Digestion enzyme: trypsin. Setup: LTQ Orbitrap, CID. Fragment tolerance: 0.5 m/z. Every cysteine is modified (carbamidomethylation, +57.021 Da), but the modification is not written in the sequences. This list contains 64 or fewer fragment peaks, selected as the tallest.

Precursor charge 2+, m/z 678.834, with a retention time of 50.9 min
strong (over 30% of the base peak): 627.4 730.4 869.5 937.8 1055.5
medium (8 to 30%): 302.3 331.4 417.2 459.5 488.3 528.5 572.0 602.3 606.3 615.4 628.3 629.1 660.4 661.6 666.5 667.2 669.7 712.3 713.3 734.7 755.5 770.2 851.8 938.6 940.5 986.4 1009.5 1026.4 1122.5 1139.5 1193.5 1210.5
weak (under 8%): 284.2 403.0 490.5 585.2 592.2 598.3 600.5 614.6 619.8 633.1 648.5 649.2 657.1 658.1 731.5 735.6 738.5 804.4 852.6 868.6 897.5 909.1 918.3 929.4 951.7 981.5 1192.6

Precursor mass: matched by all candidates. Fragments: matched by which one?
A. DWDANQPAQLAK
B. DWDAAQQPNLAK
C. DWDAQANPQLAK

Answer: A

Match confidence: firm
Fragment assignments:
y3	331.4
y4	459.5
y6	627.4
y7	755.5
y8	869.5
y9	940.5
y10	1055.5
y10^2	528.5
b2	302.3
b3	417.2
b4	488.3
b5	602.3
b6	730.4
b9	1026.4
b10	1139.5
b11	1210.5
y7-NH3	738.5
b2-H2O	284.2
b5-NH3	585.2
b6-H2O	712.3
b6-NH3	713.3
b9-NH3	1009.5
b10-NH3	1122.5
b11-H2O	1192.6
b11-NH3	1193.5
prec-H2O^2	669.7
y6 13C	628.3
b6 13C	731.5